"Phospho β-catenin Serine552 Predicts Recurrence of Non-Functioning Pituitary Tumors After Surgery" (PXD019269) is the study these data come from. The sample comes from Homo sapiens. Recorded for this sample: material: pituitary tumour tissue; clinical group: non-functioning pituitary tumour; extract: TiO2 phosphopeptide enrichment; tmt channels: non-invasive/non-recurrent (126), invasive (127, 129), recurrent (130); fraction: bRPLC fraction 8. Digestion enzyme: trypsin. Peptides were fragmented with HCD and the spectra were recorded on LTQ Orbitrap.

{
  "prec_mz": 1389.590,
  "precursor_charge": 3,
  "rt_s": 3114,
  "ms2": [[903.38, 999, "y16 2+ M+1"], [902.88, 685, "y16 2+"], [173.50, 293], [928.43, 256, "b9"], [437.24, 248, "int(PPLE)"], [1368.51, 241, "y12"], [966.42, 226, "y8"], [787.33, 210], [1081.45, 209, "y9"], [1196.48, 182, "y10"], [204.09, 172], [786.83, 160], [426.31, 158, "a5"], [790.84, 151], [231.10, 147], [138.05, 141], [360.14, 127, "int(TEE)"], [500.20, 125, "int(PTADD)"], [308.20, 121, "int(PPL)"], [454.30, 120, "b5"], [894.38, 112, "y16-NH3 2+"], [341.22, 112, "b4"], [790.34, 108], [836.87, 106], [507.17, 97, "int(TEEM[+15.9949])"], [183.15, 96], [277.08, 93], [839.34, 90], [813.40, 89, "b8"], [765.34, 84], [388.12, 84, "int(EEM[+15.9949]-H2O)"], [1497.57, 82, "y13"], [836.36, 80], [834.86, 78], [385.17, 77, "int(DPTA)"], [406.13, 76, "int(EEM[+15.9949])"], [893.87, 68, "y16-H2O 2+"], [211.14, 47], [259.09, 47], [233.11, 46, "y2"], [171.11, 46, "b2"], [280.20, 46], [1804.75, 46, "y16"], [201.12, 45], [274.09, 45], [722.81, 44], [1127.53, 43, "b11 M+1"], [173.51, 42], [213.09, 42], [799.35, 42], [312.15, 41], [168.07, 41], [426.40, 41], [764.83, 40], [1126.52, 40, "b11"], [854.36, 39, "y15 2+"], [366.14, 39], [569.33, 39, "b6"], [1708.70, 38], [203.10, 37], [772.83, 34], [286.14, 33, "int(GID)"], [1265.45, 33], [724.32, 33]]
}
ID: LGLGIDEDDPTADDTSAAVTEEM[+15.9949]PPLEGDDDTSRMEEVD
Posterior probability: 0.90
PTMs: oxidation on M23
Elemental formula: C168H264N42O77S2
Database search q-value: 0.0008
Organism: Homo sapiens
Neutral mass: 4165.748 Da